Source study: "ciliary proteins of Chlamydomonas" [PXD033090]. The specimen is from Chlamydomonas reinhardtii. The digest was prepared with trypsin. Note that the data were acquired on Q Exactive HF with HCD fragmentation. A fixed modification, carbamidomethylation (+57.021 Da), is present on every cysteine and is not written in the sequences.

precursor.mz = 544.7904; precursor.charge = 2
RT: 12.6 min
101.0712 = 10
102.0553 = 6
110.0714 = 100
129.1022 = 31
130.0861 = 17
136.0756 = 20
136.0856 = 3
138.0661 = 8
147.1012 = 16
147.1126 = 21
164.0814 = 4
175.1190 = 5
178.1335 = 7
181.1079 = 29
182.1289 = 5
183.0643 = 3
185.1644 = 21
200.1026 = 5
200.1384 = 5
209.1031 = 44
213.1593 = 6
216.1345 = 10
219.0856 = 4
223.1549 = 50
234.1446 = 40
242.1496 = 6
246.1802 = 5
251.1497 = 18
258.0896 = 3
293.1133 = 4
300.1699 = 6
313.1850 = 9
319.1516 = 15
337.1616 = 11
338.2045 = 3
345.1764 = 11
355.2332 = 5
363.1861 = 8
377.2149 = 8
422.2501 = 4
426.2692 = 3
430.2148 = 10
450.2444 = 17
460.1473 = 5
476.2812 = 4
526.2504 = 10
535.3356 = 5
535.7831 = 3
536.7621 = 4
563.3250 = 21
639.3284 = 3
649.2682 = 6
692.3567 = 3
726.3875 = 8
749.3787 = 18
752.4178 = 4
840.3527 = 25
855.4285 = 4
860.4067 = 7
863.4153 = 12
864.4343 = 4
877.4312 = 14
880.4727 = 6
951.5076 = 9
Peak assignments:
147.1126: y1 +K
234.1446: y2 +S
363.1861: y3 +E
526.2504: y4 +Y
639.3284: y5 +L
752.4178: y6 +L
880.4727: y7 +Q
951.5076: y8 +A
209.1031: b2 +HA
337.1616: b3 +Q
450.2444: b4 +L
563.3250: b5 +L
726.3875: b6 +Y
855.4285: b7 +E
129.1022: y1-H2O
130.0861: y1-NH3
216.1345: y2-H2O
345.1764: y3-H2O
319.1516: b3-H2O
181.1079: a2
422.2501: a4
535.3356: a5
535.7831: precursor-H2O(2+)
200.1026: internal AQ
242.1496: internal QL
293.1133: internal YE
313.1850: internal AQL
355.2332: internal QLL
426.2692: internal AQLL
101.0712: Q immonium
102.0553: E immonium
110.0714: H immonium
136.0756: Y immonium
Best match: HAQLLYESK
Certainty: near certain
Close rivals: -
Elemental formula: C49H77N13O15
Calculated monoisotopic mass: 1087.5662 Da
Precursor error: +0.0 ppm
Matched intensity: 63%
Bonds covered: 8 of 8
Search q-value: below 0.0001